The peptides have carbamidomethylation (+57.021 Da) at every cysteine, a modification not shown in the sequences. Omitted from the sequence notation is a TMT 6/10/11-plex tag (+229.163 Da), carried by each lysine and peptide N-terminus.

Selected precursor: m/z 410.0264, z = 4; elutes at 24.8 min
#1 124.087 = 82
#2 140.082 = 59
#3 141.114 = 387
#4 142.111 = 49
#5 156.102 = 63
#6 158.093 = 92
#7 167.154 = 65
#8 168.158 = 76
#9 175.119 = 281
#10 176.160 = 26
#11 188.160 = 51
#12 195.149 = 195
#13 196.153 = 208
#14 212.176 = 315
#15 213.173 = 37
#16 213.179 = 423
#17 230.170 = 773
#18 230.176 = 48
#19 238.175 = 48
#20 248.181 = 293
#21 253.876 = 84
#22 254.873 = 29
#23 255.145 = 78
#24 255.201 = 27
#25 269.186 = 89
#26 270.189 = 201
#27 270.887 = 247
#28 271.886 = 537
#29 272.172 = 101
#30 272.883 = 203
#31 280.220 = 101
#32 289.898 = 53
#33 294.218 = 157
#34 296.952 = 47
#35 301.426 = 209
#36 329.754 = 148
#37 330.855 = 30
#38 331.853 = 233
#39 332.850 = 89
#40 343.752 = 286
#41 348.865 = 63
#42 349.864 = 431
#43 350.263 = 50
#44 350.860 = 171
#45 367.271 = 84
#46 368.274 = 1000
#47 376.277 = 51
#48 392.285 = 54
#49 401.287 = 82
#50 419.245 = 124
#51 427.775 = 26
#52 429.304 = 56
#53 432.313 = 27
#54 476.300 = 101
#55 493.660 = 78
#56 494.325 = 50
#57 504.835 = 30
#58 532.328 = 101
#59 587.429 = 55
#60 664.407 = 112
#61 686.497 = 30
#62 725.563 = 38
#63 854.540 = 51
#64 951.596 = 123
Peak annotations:
175.119  y1 +R
272.172  y2 +P
854.540  y5 +PQK
427.775  y5++
951.596  y6 +P
476.300  y6++
587.429  b1 +K
294.218  b1++
686.497  b2 +V
343.752  b2++
504.835  b5++ +PPQ
158.093  y1-NH3
255.145  y2-NH3
230.170  intact tag
Candidates, best first:
#1 KVPPQKPR (prob. 0.99)
Formula: C67[13C]12H136N17[15N]3O16 | Calculated monoisotopic mass: 1636.0757 Da | Error: +0.5 ppm | Cleavages seen: 6 of 7 | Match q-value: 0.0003 | Source protein: Neuronal tyrosine-phosphorylated phosphoinositide-3-kinase adapter 1 (Nyap1, Q6PFX7) | Taxon: Mus musculus | Neutral mass: 1636.076 Da

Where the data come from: Sample source (organism): Mus musculus. Sample details: run type: fraction series; material: hippocampus; time: 12 months of age; extract: RIPA-insoluble fraction (8 M urea, 2% SDS); tmt mix: wild type and N40K transgenic; fraction: 32. Digestion was done with trypsin. Acquisition details: instrument Q Exactive HF, fragmentation HCD.